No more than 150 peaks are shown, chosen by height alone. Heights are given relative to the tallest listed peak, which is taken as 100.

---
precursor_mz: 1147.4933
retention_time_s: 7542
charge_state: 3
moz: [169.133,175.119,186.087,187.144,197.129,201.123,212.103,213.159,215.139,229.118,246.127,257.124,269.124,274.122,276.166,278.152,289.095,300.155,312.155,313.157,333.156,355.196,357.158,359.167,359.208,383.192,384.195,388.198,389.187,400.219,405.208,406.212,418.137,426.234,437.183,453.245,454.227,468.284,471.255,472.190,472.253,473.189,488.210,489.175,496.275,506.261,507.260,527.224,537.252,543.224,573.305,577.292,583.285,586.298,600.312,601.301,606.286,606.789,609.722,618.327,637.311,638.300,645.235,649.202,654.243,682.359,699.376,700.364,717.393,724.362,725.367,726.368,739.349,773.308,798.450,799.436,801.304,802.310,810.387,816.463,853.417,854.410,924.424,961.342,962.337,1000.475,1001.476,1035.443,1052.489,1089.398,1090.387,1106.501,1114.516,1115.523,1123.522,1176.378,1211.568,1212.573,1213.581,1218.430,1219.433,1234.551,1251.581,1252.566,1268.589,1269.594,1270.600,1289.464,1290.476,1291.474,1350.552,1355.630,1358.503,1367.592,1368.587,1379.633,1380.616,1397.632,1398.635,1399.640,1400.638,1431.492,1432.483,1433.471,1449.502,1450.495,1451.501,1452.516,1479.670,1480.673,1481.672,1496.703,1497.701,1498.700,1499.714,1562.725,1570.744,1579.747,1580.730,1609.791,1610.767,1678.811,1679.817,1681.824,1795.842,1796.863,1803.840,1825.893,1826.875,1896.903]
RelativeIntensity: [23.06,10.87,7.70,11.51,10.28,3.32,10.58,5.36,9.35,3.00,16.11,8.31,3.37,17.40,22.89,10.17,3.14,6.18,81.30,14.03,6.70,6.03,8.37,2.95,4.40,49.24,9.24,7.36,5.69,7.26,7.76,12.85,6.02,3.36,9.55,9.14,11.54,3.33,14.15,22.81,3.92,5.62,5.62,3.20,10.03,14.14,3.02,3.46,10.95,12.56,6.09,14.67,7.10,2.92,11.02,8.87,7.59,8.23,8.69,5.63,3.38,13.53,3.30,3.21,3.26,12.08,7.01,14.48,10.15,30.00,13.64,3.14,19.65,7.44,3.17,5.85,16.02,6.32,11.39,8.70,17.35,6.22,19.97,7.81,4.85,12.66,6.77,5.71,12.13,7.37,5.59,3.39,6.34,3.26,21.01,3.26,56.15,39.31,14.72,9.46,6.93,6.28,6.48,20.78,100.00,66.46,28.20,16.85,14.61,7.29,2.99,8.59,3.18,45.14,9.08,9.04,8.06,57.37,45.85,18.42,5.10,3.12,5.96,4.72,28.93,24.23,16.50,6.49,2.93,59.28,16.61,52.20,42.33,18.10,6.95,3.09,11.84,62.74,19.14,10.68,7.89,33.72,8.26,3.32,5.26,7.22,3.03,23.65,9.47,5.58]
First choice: C(+57.02)IYC(+57.02)GFC(+57.02)QEAC(+57.02)PVDAIVEGPNFEFATETR, high
Modified residues: carbamidomethylation on C1, carbamidomethylation on C4, carbamidomethylation on C7 and carbamidomethylation on C11 | Chemical formula: C148H218N38O49S4 | Precursor error: -1.1 ppm | Intensity explained: 57% | Protein match: NADH-quinone oxidoreductase subunit I (nuoI, Q5LPS9) | Location: 104-132 | Neutral mass: 3439.458 Da | Order not shown by the fragments: C1-I2, C4-G5, P12-V13, D14-A15, F22-E23
Labelled peaks: 175.12 -> y1+ +R; 276.17 -> y2+ +T; 405.21 -> y3+ +E; 506.26 -> y4+ +T; 577.29 -> y5+ +A; 724.36 -> y6+ +F; 1000.48 -> y8+ +FE; 1114.52 -> y9+ +N; 1211.57 -> y10+ +P; 606.29 -> y10++; 1268.59 -> y11+ +G; 1397.63 -> y12+ +E; 1496.70 -> y13+ +V; 1609.79 -> y14+ +I; 1795.84 -> y16+ +DA; 274.12 -> b2+ +C(+57.02)I; 437.18 -> b3+ +Y; 654.24 -> b5+ +C(+57.02)G; 801.30 -> b6+ +F; 961.34 -> b7+ +C(+57.02); 1089.40 -> b8+ +Q; 1218.43 -> b9+ +E; 1289.46 -> b10+ +A; 1449.50 -> b11+ +C(+57.02); 1379.63 -> y12-H2O+; 1380.62 -> y12-NH3+; 1479.67 -> y13-NH3+; 1431.49 -> b11-H2O+; 1432.48 -> b11-NH3+; 246.13 -> a2+; 773.31 -> a6+; 269.12 -> internal-GPN; 300.16 -> internal-DAI; 312.16 -> internal-PVD; 357.16 -> internal-C(+57.02)PV; 383.19 -> internal-PVDA; 418.14 -> internal-C(+57.02)QE; 488.21 -> internal-PNFE; 489.18 -> internal-C(+57.02)QEA; 496.28 -> internal-PVDAI; 313.16 -> internal-PVD 13C; 384.20 -> internal-PVDA 13C; 507.26 -> y4+ 13C; 606.79 -> y10++ 13C; 725.37 -> y6+ 13C; 726.37 -> y6+ 13C2; 802.31 -> b6+ 13C; 962.34 -> b7+ 13C; 1001.48 -> y8+ 13C; 1115.52 -> y9+ 13C; 1212.57 -> y10+ 13C; 1213.58 -> y10+ 13C2; 1219.43 -> b9+ 13C; 1269.59 -> y11+ 13C; 1270.60 -> y11+ 13C2; 1290.48 -> b10+ 13C; 1291.47 -> b10+ 13C2; 1398.64 -> y12+ 13C; 1399.64 -> y12+ 13C2; 1400.64 -> y12+ 13C3; 1450.50 -> b11+ 13C; 1451.50 -> b11+ 13C2; 1452.52 -> b11+ 13C3; 1497.70 -> y13+ 13C; 1498.70 -> y13+ 13C2; 1499.71 -> y13+ 13C3

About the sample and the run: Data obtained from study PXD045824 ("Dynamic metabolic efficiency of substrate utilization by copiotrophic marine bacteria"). Species in the dataset: Alteromonas macleodii and Ruegeria pomeroyi DSS-3. Sample conditions: strain: DSS-3; material: cells; medium: acetate. Enzyme used for proteolysis: trypsin. Mass spectrometer: Orbitrap Fusion.